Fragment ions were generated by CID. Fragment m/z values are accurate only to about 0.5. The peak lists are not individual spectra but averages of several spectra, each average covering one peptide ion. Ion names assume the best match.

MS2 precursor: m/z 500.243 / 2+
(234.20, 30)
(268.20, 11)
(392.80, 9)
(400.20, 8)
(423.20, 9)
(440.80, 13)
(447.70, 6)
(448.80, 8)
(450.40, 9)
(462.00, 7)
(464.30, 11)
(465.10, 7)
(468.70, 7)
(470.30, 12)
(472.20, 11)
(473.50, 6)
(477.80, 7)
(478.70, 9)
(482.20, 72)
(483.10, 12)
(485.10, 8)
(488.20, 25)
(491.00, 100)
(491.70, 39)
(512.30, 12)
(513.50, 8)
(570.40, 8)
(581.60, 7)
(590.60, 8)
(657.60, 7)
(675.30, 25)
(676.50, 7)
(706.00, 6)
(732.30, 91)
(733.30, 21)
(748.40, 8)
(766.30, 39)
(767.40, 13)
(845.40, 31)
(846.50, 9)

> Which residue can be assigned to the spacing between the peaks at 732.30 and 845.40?
Taking the difference yields 113.10, in agreement with leucine or isoleucine (L/I), residue mass 113.08.

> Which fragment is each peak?
y2 +SK = 234.20, y4 +YD = 512.30, y5 +Y = 675.30, y6 +G = 732.30, y7 +L = 845.40, y7++ = 423.20, y8++ +P = 472.20, b3 +GPL = 268.20, b5 +GY = 488.20, b7 +YD = 766.30, b5-H2O = 470.30, b7-H2O = 748.40, precursor-H2O++ = 491.00, y6 iso1 = 733.30, b7 iso1 = 767.40, y7 iso1 = 846.50

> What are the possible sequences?
GPLGYYDSK
How sure: almost certain

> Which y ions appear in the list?
y2, y4, y5, y6, y7 and y8.